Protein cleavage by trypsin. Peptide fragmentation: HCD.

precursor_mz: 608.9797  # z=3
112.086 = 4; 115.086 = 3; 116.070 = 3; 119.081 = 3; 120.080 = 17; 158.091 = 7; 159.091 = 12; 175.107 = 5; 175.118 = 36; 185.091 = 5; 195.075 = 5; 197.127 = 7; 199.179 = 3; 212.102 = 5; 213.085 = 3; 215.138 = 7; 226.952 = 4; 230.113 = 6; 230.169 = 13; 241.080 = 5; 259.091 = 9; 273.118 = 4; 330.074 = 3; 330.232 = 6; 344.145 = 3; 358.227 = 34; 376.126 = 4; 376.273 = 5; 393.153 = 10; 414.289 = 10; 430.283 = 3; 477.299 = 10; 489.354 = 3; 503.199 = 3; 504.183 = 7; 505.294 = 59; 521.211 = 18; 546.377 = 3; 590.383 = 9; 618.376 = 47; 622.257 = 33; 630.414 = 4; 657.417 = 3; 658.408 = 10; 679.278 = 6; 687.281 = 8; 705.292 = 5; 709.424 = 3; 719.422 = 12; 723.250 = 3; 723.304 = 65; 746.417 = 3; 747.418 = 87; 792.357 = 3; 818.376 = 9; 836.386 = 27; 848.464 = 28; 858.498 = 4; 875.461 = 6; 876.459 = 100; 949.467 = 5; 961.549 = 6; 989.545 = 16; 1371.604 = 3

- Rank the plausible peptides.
  [+229.1629]-QFLEELLTTQCDR
Probability correct: 0.99

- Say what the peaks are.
  immonium R-NH3 (112.086), immonium F (120.080), y_1-NH3 (158.091), y_1 (175.118), LT-H2O internal (197.127), TQ-H2O internal (212.102), LT internal (215.138), TQ internal (230.113), whole tag (230.169), EE-H2O internal (241.080), EE internal (259.091), y_2-NH3 (273.118), a_1 (330.232), b_1 (358.227), y_3-NH3 (376.126), y_3 (393.153), a_2 (477.299), y_4-H2O (503.199), y_4-NH3 (504.183), b_2 (505.294), y_4 (521.211), a_3 (590.383), b_3 (618.376), y_5 (622.257), y_6-H2O (705.292), a_4 (719.422), y_6 (723.304), b_4 (747.418), y_7-H2O (818.376), y_7 (836.386), a_5 (848.464), b_5 (876.459), y_8 (949.467), a_6 (961.549), b_6 (989.545)

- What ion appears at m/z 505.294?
  The annotation at m/z 505.294 is b_2, which stands for the first 2 residues (QF), charge 1+.

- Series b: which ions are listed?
  b1, b2, b3, b4, b5 and b6.